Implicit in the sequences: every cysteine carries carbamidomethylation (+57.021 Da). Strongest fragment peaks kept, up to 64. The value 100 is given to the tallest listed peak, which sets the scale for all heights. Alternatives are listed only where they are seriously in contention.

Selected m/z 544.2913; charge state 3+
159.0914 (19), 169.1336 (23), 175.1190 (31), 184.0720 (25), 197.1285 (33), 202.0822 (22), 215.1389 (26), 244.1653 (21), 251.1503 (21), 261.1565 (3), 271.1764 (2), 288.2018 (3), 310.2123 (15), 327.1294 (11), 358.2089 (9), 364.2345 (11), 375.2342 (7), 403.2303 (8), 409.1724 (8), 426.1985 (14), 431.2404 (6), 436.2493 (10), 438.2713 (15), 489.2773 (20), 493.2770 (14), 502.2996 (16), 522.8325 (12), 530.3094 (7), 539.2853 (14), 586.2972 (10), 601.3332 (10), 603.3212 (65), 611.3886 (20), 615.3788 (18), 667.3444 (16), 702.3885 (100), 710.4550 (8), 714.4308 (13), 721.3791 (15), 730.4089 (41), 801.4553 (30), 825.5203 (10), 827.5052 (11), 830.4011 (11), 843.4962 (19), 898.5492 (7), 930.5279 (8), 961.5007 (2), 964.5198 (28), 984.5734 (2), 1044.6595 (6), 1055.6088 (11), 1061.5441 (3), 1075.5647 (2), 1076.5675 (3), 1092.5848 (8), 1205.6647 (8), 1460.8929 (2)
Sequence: NDPVLQYVVNNSLR, 99%
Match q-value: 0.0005 | Precursor neutral mass: 1629.852 Da
Peaks accounted for:
y1: 175.1190
y2: 288.2018
y3: 375.2342
y4: 489.2773
y5: 603.3212
y6: 702.3885
y7: 801.4553
y8: 964.5198
y9: 1092.5848
y10: 1205.6647
b3: 327.1294
b4: 426.1985
b5: 539.2853
b6: 667.3444
b7: 830.4011
y2-NH3: 271.1764
y3-NH3: 358.2089
y5-NH3: 586.2972
b4-NH3: 409.1724
a2: 202.0822
int(PV-CO): 169.1336
int(PV): 197.1285
int(PVL): 310.2123
int(PVLQ): 438.2713
int(PVLQY): 601.3332

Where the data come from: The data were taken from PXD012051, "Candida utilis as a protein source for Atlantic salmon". In terms of species, the sample is from Salmo salar. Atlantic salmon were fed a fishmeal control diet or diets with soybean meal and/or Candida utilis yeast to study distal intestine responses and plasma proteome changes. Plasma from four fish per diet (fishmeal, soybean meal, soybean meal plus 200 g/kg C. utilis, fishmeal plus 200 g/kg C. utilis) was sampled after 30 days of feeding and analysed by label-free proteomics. Conditions of this sample: material: blood plasma. The enzyme used for digestion was trypsin. Instrument = Q Exactive.